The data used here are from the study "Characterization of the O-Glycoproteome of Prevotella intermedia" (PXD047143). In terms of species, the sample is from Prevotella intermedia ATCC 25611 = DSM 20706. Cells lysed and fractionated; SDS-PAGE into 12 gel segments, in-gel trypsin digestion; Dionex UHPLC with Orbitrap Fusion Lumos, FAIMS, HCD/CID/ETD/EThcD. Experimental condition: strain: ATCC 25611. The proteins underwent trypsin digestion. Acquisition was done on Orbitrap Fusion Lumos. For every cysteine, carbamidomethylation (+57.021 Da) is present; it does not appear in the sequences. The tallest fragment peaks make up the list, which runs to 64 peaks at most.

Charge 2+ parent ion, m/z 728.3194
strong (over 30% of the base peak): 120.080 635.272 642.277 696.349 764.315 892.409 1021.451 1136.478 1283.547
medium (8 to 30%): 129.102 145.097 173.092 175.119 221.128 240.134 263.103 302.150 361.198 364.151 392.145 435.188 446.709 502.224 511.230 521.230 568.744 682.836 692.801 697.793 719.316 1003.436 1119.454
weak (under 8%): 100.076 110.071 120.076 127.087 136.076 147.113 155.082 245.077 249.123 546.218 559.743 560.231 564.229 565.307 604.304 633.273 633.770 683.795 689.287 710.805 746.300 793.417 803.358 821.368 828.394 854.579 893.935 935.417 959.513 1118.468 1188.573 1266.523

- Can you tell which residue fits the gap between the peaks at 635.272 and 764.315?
  Gap: 129.043 | Match: glutamate (E) | Residue mass: 129.043

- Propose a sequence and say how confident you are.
  ATFDEKENCWR - almost certain, 99%

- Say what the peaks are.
  175.119 (y1), 361.198 (y2), 521.230 (y3), 635.272 (y4), 764.315 (y5), 892.409 (y6), 446.709 (y6^2+), 1021.451 (y7), 511.230 (y7^2+), 1136.478 (y8), 568.744 (y8^2+), 1283.547 (y9), 642.277 (y9^2+), 692.801 (y10^2+), 173.092 (b2), 435.188 (b4), 564.229 (b5), 821.368 (b7), 935.417 (b8), 746.300 (y5-H2O), 1003.436 (y7-H2O), 502.224 (y7-H2O^2+), 1118.468 (y8-H2O), 1119.454 (y8-NH3), 559.743 (y8-H2O^2+), 560.231 (y8-NH3^2+), 1266.523 (y9-NH3), 633.273 (y9-H2O^2+), 633.770 (y9-NH3^2+), 683.795 (y10-H2O^2+), 155.082 (b2-H2O), 302.150 (b3-H2O), 546.218 (b5-H2O), 803.358 (b7-H2O), 145.097 (a2), 719.316 (parent-H2O^2+), 221.128 (internal-TF-CO), 245.077 (internal-DE), 249.123 (internal-TF), 263.103 (internal-FD), 364.151 (internal-TFD), 392.145 (internal-FDE), 120.080 (F immonium)

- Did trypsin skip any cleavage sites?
  The number of missed sites is 1: after K6.

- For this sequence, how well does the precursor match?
  The m/z should be 728.3197 in theory, so the error is -0.4 ppm.

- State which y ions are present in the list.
  y1, y2, y3, y4, y5, y6, y7, y8, y9 and y10.